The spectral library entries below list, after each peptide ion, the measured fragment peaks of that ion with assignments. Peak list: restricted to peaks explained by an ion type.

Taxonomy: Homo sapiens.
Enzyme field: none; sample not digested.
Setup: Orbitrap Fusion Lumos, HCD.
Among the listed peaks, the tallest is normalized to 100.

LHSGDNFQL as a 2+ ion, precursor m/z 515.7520
(120.081,73) = immonium F
(132.102,17) = y1+
(242.148,15) = y2-H2O+
(243.134,27) = y2-NH3+
(251.150,24) = b2+
(260.160,8) = y2+
(276.135,7) = int(FQ)
(377.661,9) = b7-NH3++
(386.175,10) = b7++
(510.231,9) = b5+
(606.263,9) = b6-H2O+
(607.248,11) = b6-NH3+
(624.274,100) = b6+
(743.347,14) = a7+
(753.329,10) = b7-H2O+
(754.318,9) = b7-NH3+
(771.342,44) = b7+
(899.401,18) = b8+
Confidence: 99%

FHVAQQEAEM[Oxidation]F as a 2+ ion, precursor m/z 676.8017
(110.071,39) = immonium H
(120.081,65) = immonium F
(166.086,42) = y1+
(285.134,90) = b2+
(313.121,76) = y2+
(384.204,72) = b3+
(583.302,37) = b5+
(711.360,35) = b6+
(840.399,41) = b7+
(911.440,74) = b8+
(1040.480,100) = b9+
Confidence: 99%

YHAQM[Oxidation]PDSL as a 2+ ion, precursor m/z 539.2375
(110.071,10) = immonium H
(132.102,25) = y1+
(136.076,23) = immonium Y
(201.123,11) = y2-H2O+
(213.087,48) = int(PD)
(219.134,37) = y2+
(282.108,16) = int(PDS-H2O)
(300.119,28) = int(PDS)
(301.130,30) = b2+
(324.134,11) = b5++
(347.138,13) = int(AQM[Oxidation])
(372.166,15) = b3+
(413.203,26) = y4-H2O+
(431.213,34) = y4+
(473.688,15) = b8++
(500.225,37) = b4+
(583.263,17) = b5-CH4SO+
(647.261,100) = b5+
(859.339,23) = b7+
(928.360,12) = b8-H2O+
(946.371,14) = b8+
Confidence: 99%

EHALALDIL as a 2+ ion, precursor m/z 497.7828
(114.091,14) = y1-H2O+
(132.102,42) = y1+
(267.110,11) = b2+
(338.147,26) = b3+
(451.231,17) = b4+
(504.256,13) = b5-H2O+
(522.268,21) = b5+
(635.352,13) = b6+
(732.368,29) = b7-H2O+
(750.377,100) = b7+
(863.462,10) = b8+
Confidence: 98%

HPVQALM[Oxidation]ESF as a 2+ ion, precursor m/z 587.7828
(110.071,20) = immonium H
(120.081,85) = immonium F
(166.086,100) = y1+
(235.119,27) = b2+
(253.118,51) = y2+
(277.085,35) = int(M[Oxidation]E)
(323.687,23) = b6++
(397.204,22) = b7++
(533.287,40) = b5+
(618.371,15) = a6+
(646.369,88) = b6+
(793.404,45) = b7+
(922.443,39) = b8+
Confidence: 99%